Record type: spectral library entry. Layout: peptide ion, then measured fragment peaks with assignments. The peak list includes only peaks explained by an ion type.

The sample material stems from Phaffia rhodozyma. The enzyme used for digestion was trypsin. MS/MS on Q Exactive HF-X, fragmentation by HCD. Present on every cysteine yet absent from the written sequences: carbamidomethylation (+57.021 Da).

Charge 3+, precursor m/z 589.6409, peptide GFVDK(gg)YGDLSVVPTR
120.081	54	immonium F
136.076	15	immonium Y
159.113	11	int. SV-CO
173.128	10	int. LS-CO
175.119	28	y1
177.102	63	a2
187.107	6	int. SV
187.114	6	y3++
201.123	10	int. LS
205.097	48	b2
259.143	6	y2-NH3
276.169	9	y2
304.165	5	b3
356.192	13	y3-NH3
358.172	7	int. DK(gg)
373.219	100	y3
457.240	7	int. VDK(gg)
472.288	63	y4
521.235	7	int. DK(gg)Y
571.356	40	y5
578.256	9	int. DK(gg)YG
658.388	54	y6
771.470	7	y7
943.519	17	y9
996.438	6	b8
1106.578	12	y10
Confidence in the match: 99%

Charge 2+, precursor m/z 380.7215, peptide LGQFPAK
120.081	14	immonium F
129.102	25	y1-H2O
130.086	17	y1-NH3
141.102	8	int. PA-CO
143.118	28	a2
147.113	32	y1
169.097	4	int. PA
171.113	21	b2
186.087	13	int. GQ
201.123	5	y2-NH3
217.134	4	int. FP-CO
218.150	10	y2
245.128	5	int. FP
297.191	7	y3-H2O
299.172	9	b3
315.202	100	y3
316.165	6	int. FPA
333.155	5	int. GQF
444.260	4	y4-H2O
462.270	32	y4
573.303	12	y5-NH3
590.323	8	y5
630.325	9	y6-NH3
647.351	96	y6
Confidence in the match: 99%

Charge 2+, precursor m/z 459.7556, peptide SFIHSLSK
110.072	23	immonium H
120.081	13	immonium F
129.102	18	y1-H2O
130.086	12	y1-NH3
147.113	15	y1
173.128	10	int. SL-CO
201.123	6	int. SL
207.113	100	a2
216.134	6	y2-H2O
225.098	11	int. HS
234.145	15	y2
235.108	34	b2
251.150	11	int. IH
286.164	10	y5++
320.172	4	int. IHS-H2O
338.182	11	int. IHS
342.705	14	y6++
347.228	8	y3
416.240	6	y7++
425.213	9	int. HSLS
434.261	31	y4
485.249	5	b4
553.312	13	y5-H2O
554.271	5	b5-H2O
571.319	45	y5
666.390	5	y6-H2O
684.404	32	y6
Confidence in the match: 99%

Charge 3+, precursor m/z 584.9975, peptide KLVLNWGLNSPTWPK
129.102	46	y1-H2O
130.086	6	y1-NH3
143.118	10	int. GL-CO
147.113	19	y1
159.092	100	immonium W
171.113	7	int. GL
174.087	10	int. NS-CO
181.097	7	int. PT-H2O
184.073	12	int. NS-H2O
185.165	8	int. LV-CO
199.107	8	int. PT
202.082	15	int. NS
213.160	8	int. LV
226.155	15	y2-H2O
228.134	15	int. LN
242.186	7	b2
244.165	100	y2
273.134	8	int. NW-CO
301.129	11	int. NW
314.676	29	y5++
323.244	7	b3-H2O
327.203	7	int. VLN
341.254	20	b3
349.187	10	y6-H2O++
358.151	10	int. NWG
358.191	8	y6++
367.176	17	int. PTW-H2O
385.188	11	int. PTW
406.210	8	y7-H2O++
406.701	8	y7-NH3++
430.244	29	y3
454.338	19	b4
471.235	11	int. LNWG
531.293	14	y4
551.355	34	b5-NH3
568.381	19	b5
628.345	87	y5
715.377	48	y6
754.461	9	b6
794.456	24	b7-NH3
811.409	14	y7-H2O
811.486	58	b7
812.401	20	y7-NH3
829.420	72	y7
924.569	23	b8
925.481	6	y8-NH3
942.504	16	y8
982.501	9	y9-NH3
999.526	17	y9
1038.608	7	b9
Confidence in the match: 99%

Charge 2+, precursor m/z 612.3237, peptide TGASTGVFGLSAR
120.081	20	immonium F
159.076	80	b2
175.119	27	y1
230.114	36	b3
299.135	19	b4-H2O
333.188	15	y3
503.292	40	y5
650.361	100	y6
749.432	22	y7
806.451	75	y8
907.500	53	y9
994.531	45	y10
Confidence in the match: 99%